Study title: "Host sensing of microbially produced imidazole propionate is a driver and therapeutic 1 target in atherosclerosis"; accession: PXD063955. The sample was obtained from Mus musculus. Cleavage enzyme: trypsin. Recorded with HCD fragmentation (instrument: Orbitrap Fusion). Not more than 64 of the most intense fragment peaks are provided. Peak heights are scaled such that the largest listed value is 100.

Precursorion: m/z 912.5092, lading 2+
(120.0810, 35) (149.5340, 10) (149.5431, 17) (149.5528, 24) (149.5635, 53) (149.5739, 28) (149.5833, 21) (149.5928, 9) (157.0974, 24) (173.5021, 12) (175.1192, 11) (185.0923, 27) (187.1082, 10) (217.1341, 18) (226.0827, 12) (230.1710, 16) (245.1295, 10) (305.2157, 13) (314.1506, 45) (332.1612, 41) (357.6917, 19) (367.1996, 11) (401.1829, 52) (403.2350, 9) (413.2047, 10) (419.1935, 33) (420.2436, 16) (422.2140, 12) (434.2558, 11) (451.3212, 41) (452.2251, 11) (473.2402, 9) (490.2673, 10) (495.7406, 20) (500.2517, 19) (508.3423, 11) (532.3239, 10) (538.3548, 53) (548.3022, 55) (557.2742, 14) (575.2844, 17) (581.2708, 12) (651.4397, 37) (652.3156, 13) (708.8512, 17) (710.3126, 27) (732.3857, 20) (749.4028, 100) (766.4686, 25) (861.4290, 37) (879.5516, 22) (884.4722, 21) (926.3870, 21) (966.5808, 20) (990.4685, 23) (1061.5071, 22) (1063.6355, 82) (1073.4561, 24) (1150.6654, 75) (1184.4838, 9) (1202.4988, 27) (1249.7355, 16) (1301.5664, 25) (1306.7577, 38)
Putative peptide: SPFSVGVSPSLDLSK(+304.21)
Match confidence: 0.99
Next best: n/a
Modified residues: a TMTpro tag on K15
Monoisotopic mass: 1823.0001 Da
Error: +2.0 ppm
Intensity explained: 49%
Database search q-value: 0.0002
Fragment ions: 120.08 = Imm-F, 157.10 = a2, 185.09 = b2, 187.11 = internal SV, 217.13 = internal PF-28, 245.13 = internal PF, 305.22 = tag ion, 314.15 = b3-18, 332.16 = b3, 401.18 = b4-18, 413.20 = internal PSLD, 419.19 = b4, 451.32 = y1, 500.25 = b5-18, 532.32 = y7^2, 538.35 = y2, 557.27 = b6-18, 575.28 = b6, 651.44 = y3, 766.47 = y4, 879.55 = y5, 966.58 = y6, 1063.64 = y7, 1150.67 = y8, 1249.74 = y9, 1306.76 = y10